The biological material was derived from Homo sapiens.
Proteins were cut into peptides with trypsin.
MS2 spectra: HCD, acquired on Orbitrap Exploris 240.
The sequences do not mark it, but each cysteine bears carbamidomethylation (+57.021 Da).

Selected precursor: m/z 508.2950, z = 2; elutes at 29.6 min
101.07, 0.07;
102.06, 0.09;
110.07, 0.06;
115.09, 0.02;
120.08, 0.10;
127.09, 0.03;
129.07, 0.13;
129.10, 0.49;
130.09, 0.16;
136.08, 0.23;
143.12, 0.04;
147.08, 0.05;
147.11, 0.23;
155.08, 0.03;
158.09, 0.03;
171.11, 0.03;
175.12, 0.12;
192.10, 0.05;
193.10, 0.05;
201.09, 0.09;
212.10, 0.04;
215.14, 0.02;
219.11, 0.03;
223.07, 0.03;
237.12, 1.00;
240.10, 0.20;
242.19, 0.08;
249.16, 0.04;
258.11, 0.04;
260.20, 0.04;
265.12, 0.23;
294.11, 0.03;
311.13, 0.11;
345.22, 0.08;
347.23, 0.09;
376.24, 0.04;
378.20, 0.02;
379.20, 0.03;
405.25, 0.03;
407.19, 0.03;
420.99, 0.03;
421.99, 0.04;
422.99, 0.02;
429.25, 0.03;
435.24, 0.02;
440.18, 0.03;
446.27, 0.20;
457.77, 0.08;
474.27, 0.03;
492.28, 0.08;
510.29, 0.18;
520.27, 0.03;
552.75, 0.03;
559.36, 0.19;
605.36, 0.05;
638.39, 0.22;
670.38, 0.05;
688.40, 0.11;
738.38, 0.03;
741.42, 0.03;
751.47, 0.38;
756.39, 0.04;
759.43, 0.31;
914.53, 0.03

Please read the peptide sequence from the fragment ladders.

Precursor (2+) at m/z 508.2950: neutral mass 1014.575 Da.

y series, reading in from the C-terminus, initial value water plus a proton (19.018):
y1 147.11: +128.09 = K
y2 260.20: +113.09 = L/I
y3 347.23: +87.03 = S
y4 510.29: +163.06 = Y
y5 638.39: +128.10 = K
y6 751.47: +113.08 = L/I
y7 914.53: +163.06 = Y
Remaining mass between the last y ion and MH+: 101.05 = T

b ladder, starting at 1.007 for a proton, read from the N-terminus:
b2 265.12: +264.11 = possibly T + Y
b3 378.20: +113.08 = L/I
b ion 756.39: +378.19 = an unresolved gap
Subtracting water and the last b ion from MH+: 241.18 = possibly K + L/I

We match the spectrum to TYLKYSIK, calculated mass 1014.575 Da. Telling L from I takes more than these masses.

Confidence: confident
Assigned peaks:
147.11	y1
260.20	y2
347.23	y3
510.29	y4
638.39	y5
751.47	y6
376.24	y6++
914.53	y7
457.77	y7++
265.12	b2
378.20	b3
756.39	b6
435.24	b7++
129.10	y1-H2O
130.09	y1-NH3
242.19	y2-H2O
492.28	y4-H2O
738.38	b6-H2O
237.12	a2
379.20	internal KYS
405.25	internal YLK
136.08	imm(Y)